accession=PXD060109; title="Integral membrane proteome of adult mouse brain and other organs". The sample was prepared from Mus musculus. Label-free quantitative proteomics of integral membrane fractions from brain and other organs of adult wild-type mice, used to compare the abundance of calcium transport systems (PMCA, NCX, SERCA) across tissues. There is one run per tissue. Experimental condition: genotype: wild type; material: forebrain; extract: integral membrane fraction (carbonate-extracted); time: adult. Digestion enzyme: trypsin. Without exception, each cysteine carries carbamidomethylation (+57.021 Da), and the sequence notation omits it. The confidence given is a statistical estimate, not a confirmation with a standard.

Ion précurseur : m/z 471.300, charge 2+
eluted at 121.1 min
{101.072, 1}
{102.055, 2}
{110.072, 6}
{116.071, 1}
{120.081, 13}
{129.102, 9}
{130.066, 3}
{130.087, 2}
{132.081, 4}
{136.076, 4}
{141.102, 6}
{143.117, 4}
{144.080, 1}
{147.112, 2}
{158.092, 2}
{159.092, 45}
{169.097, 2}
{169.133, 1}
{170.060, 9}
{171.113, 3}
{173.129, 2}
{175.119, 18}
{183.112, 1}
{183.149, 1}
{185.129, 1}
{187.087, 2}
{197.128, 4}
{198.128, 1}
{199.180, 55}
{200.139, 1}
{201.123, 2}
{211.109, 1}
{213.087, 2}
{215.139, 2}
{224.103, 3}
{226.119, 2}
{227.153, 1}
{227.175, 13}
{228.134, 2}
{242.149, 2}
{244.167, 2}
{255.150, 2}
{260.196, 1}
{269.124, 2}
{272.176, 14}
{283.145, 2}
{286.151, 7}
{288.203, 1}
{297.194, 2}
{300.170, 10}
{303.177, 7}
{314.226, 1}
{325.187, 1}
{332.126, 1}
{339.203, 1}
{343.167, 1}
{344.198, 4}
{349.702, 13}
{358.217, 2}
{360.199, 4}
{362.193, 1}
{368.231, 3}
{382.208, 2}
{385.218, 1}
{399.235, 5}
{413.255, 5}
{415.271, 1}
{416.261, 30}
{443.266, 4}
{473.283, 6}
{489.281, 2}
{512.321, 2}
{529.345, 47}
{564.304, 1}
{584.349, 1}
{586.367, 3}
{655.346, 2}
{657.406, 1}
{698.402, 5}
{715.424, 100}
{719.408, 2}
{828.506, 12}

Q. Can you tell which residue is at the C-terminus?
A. Arginine, i.e. R.

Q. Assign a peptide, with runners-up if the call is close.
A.
1. LLWLLQR, 99%

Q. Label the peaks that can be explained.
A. 175.119: y1, 303.177: y2, 416.261: y3, 529.345: y4, 715.424: y5, 358.217: y5++, 828.506: y6, 227.175: b2, 413.255: b3, 158.092: y1-NH3, 286.151: y2-NH3, 399.235: y3-NH3, 512.321: y4-NH3, 698.402: y5-NH3, 349.702: y5-NH3++, 199.180: a2, 242.149: int LQ, 272.176: int LW-CO, 300.170: int LW, 101.072: imm(Q), 159.092: imm(W)

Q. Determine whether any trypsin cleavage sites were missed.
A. Missed sites: 0.

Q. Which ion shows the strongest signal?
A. The signal at m/z 715.424 corresponds to y5, namely the last 5 residues (WLLQR), charge 1+.